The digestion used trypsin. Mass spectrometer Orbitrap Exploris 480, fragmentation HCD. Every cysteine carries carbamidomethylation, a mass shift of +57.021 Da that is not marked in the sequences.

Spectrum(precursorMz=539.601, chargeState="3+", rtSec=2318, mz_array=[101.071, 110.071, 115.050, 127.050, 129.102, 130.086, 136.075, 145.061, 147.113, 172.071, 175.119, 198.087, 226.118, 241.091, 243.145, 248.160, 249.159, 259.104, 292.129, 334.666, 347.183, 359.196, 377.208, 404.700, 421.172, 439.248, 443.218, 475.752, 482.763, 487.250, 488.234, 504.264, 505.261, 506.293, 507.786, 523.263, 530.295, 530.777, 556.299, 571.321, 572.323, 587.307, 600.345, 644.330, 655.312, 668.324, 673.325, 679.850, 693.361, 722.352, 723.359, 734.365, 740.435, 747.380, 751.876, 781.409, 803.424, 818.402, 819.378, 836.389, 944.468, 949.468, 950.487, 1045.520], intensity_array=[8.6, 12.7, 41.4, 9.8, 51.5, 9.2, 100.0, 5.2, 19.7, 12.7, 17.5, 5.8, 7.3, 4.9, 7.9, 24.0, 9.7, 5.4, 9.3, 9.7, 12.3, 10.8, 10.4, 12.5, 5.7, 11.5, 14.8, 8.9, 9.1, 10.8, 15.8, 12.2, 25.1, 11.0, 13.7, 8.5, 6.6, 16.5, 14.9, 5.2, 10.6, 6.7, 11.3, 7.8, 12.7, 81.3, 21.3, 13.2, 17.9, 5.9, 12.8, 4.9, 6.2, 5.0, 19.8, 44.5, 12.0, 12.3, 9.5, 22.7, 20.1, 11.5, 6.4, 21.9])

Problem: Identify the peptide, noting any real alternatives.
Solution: GGGSANKTYLYQETK [99%]

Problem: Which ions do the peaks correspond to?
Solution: {"147.113": "y1", "248.160": "y2", "505.261": "y4", "668.324": "y5", "334.666": "y5^2+", "781.409": "y6", "944.468": "y7", "1045.520": "y8", "523.263": "y8^2+", "587.307": "y9^2+", "644.330": "y10^2+", "679.850": "y11^2+", "723.359": "y12^2+", "751.876": "y13^2+", "115.050": "b2", "172.071": "b3", "259.104": "b4", "673.325": "b8", "836.389": "b9", "949.468": "b10", "129.102": "y1-H2O", "130.086": "y1-NH3", "359.196": "y3-H2O", "487.250": "y4-H2O", "488.234": "y4-NH3", "241.091": "b4-H2O", "655.312": "b8-H2O", "127.050": "GS-H2O internal", "145.061": "GS internal", "243.145": "NK internal", "292.129": "YQ internal", "421.172": "YQE internal", "506.293": "KTYL internal", "101.071": "Imm-Q", "136.075": "Imm-Y"}